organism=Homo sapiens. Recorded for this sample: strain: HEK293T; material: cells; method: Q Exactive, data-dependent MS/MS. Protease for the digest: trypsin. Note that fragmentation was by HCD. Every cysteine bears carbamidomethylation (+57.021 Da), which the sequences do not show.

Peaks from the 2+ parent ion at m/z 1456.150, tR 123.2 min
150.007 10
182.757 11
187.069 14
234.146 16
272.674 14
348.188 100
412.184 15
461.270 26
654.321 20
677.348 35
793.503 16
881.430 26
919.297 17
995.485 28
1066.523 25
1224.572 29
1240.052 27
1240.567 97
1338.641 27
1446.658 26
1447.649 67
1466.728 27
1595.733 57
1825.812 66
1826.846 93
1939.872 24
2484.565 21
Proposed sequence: GESASPANEEITEEQNGTANGFSEINSK as its M+1 isotope
Probability correct: 85%
Elemental formula: C118H184N34O52 | Monoisotopic mass: 2909.2799 Da | Share of listed intensity explained: 55% | Bonds covered: 13 of 27 | Protein's organism: Homo sapiens | Measured neutral mass: 2910.285 Da (M+1 peak) | Residues whose order the peaks leave open: G1-E2, S3-S5, P6-I11, T12-E13, E14-Q15, G17-T18, G21-F22, S23-E24, S27-K28
Peak labels:
348.19,y3
1825.81,y17
1595.73,y15
677.35,y6
1224.57,y12
995.49,y9
1338.64,y13
1240.05,y23^2
1446.66,prec-18^2
881.43,y8
461.27,y4
1066.52,y10
234.15,y2
412.18,internal PANE
187.07,b2